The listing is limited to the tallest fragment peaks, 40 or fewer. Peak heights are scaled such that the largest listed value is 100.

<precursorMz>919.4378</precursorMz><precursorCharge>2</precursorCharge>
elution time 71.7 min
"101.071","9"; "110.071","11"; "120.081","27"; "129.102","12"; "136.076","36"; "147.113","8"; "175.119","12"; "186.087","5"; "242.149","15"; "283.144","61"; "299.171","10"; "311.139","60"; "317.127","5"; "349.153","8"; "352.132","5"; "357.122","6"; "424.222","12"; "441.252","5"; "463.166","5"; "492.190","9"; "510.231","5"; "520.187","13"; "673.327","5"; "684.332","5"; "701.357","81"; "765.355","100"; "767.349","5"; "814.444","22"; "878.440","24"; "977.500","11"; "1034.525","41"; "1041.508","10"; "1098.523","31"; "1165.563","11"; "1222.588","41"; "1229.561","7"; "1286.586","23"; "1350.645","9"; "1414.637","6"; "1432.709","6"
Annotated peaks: 175.12 -> y1; 510.23 -> y4; 765.36 -> y7; 878.44 -> y8; 1041.51 -> y9; 1098.52 -> y10; 1229.56 -> y11; 1286.59 -> y12; 1414.64 -> y13; 311.14 -> b2; 424.22 -> b3; 701.36 -> y7-CH4SO; 814.44 -> y8-CH4SO; 977.50 -> y9-CH4SO; 1034.53 -> y10-CH4SO; 1165.56 -> y11-CH4SO; 1222.59 -> y12-CH4SO; 1350.65 -> y13-CH4SO; 283.14 -> a2; 186.09 -> QG internal; 242.15 -> LQ internal; 299.17 -> LQG internal; 317.13 -> QGM internal; 352.13 -> MGY internal; 101.07 -> immonium Q; 120.08 -> immonium F; 136.08 -> immonium Y
ID: YFLQGMGYIPSASM[+15.9949]TR 99%
Formula: C82H124N20O24S2; Precursor mass error: +3.9 ppm; Backbone bonds with an ion: 10 of 15; Taxon: Homo sapiens; Precursor neutral mass: 1836.861 Da; Order taken from the database: Y1-F2, P10-A12, S13-T15

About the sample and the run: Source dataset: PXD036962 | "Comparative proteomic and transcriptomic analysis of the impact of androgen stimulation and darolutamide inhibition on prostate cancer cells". Source organism: Homo sapiens. Sample details: strain: VCaP; material: prostate cancer cell line. Cleaved with trypsin. Note that the data were acquired on Q Exactive Plus with HCD fragmentation.